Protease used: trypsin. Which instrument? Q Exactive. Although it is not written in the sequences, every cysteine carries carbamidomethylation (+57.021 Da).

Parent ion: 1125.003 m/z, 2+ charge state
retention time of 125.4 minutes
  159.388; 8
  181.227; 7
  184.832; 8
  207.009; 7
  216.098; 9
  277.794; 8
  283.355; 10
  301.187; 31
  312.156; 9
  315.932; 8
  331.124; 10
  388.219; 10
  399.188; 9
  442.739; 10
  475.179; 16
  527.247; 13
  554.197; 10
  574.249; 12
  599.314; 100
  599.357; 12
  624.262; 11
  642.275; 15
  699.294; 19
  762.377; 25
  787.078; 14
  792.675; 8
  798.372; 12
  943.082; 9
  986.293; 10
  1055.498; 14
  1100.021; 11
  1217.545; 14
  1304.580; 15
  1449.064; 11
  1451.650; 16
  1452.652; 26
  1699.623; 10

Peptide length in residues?
The peptide is 20 residues long.

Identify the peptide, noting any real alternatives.
[-17.0265]-QISSQDGVFSYEYYPNSPGK - 99%

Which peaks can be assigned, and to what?
301.187 [y3] | 388.219 [y4] | 599.314 [y6] | 762.377 [y7] | 1217.545 [y10] | 1304.580 [y11] | 1451.650 [y12] | 312.156 [b3] | 399.188 [b4] | 527.247 [b5] | 642.275 [b6] | 699.294 [b7] | 624.262 [b6-H2O] | 216.098 [internal SQ] | 331.124 [internal SQD] | 1452.652 [y12 13C]

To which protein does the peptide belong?
Filamin B (flnbl, A0A8C4EKW6), residues 525 to 544; number of other genes with the same peptide: 1.